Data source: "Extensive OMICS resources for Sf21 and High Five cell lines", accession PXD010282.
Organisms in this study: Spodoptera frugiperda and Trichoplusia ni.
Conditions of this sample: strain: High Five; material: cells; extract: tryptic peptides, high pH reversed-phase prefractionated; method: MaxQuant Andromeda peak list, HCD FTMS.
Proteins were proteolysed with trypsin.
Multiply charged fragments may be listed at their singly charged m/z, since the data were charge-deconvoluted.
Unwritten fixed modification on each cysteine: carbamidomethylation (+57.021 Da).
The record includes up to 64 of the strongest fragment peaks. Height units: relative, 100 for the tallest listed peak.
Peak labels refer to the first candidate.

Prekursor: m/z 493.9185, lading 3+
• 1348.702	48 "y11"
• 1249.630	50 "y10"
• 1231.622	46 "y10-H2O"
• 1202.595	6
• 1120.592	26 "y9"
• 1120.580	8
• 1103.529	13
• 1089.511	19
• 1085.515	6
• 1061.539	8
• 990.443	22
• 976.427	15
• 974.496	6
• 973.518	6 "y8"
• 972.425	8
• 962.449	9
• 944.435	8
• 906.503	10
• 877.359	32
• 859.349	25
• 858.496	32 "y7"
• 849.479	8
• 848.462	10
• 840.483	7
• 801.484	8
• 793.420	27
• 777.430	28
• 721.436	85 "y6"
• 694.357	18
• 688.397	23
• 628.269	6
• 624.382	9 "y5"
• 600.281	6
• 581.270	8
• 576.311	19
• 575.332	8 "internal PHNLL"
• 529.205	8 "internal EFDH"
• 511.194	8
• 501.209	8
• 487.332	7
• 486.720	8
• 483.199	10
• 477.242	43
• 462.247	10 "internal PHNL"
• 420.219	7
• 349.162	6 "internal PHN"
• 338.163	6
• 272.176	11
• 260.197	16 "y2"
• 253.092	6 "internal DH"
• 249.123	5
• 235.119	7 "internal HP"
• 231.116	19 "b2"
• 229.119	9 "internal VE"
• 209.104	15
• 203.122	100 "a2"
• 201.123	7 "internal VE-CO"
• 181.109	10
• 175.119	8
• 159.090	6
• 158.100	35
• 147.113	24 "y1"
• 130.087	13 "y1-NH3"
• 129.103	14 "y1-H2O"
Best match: MVEFDHPHNLLK
Reliability: very high
Modifications: none | Error: -0.2 ppm | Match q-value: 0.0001 | Stretches of unproven order: H8-L10